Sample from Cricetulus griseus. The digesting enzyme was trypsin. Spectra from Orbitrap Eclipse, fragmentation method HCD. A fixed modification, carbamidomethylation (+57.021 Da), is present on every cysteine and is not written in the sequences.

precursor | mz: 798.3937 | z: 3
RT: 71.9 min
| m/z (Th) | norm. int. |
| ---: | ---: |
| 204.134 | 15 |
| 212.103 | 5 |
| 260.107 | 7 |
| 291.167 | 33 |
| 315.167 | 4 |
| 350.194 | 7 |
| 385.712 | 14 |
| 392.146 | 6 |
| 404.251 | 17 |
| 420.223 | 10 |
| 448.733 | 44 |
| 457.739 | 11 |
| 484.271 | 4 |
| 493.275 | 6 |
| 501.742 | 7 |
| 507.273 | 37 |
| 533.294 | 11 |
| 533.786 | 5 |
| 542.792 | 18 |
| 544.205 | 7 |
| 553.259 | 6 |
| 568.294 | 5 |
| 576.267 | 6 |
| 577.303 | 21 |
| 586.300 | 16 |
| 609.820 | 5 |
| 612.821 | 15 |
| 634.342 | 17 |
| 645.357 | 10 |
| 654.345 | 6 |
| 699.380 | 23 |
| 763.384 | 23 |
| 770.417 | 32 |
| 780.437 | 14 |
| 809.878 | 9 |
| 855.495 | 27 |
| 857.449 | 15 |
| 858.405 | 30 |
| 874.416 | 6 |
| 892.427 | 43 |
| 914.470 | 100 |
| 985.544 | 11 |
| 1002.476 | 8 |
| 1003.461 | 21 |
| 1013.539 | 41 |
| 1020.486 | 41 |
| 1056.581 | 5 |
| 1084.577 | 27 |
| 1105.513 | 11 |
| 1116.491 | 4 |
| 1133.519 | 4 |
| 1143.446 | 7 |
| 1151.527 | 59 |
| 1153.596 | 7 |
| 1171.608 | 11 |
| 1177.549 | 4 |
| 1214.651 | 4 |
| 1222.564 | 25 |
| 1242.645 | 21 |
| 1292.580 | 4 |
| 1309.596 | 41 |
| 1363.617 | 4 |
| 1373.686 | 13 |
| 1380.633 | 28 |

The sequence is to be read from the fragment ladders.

Given a precursor m/z of 798.3937 and a charge of 3+, the neutral mass equals 2392.159 Da.

y ladder, read from the C-terminal end, beginning with water plus a proton (19.018):
y2 204.134: +185.116 = tentatively G + K, order unknown
y3 291.167: +87.033 = S
y4 404.251: +113.084 = L/I
y5 533.294: +129.043 = E
y6 634.342: +101.048 = T
y7 763.384: +129.042 = E
y8 892.427: +129.043 = E
y9 1020.486: +128.059 = Q
y10 1151.527: +131.041 = M
y11 1222.564: +71.037 = A
y12 1309.596: +87.032 = S
y13 1380.633: +71.037 = A
Spacing between the final y ion and MH+: 1012.53 = residues left unassigned

b ladder (N-terminus first), start = proton (1.007):
b ion 586.300: +585.293 = residues left unassigned
b ion 699.380: +113.080 = L/I
b ion 770.417: +71.037 = A
b ion 857.449: +87.032 = S
b ion 914.470: +57.021 = G
b ion 1013.539: +99.069 = V
b ion 1084.577: +71.038 = A
b ion 1171.608: +87.031 = S
b ion 1242.645: +71.037 = A
b ion 1373.686: +131.041 = M

Result: <gap 585.293>LASGVASAMQEETELS<gap 185.116>, incomplete where a mass is shown. Leu and Ile weigh the same, so both are written L.

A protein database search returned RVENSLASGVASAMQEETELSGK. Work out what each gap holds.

585.293 Da is RVENS, whose residues add up to 585.287.
185.116 Da is GK, whose residues add up to 185.116.
Calculated mass 2392.154 Da; observed 2392.159 Da.

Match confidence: high
Peak annotations: y2 at 204.134 | y3 at 291.167 | y4 at 404.251 | y5 at 533.294 | y6 at 634.342 | y7 at 763.384 | y8 at 892.427 | y9 at 1020.486 | y10 at 1151.527 | y10++ at 576.267 | y11 at 1222.564 | y12 at 1309.596 | y13 at 1380.633 | b5 at 586.300 | b6 at 699.380 | b6++ at 350.194 | b7 at 770.417 | b7++ at 385.712 | b8 at 857.449 | b9 at 914.470 | b9++ at 457.739 | b10 at 1013.539 | b10++ at 507.273 | b11 at 1084.577 | b11++ at 542.792 | b12 at 1171.608 | b13 at 1242.645 | b14 at 1373.686 | y8-H2O at 874.416 | y9-H2O at 1002.476 | y9-NH3 at 1003.461 | y9-H2O++ at 501.742 | y10-H2O at 1133.519 | y12-NH3 at 1292.580 | y13-NH3 at 1363.617 | b8-H2O++ at 420.223 | b9-H2O++ at 448.733 | b11-H2O++ at 533.786 | b12-H2O at 1153.596 | b12-H2O++ at 577.303 | b13-H2O++ at 612.821 | a10 at 985.544 | a11 at 1056.581 | a13 at 1214.651 | int(MQ) at 260.107 | int(NSL) at 315.167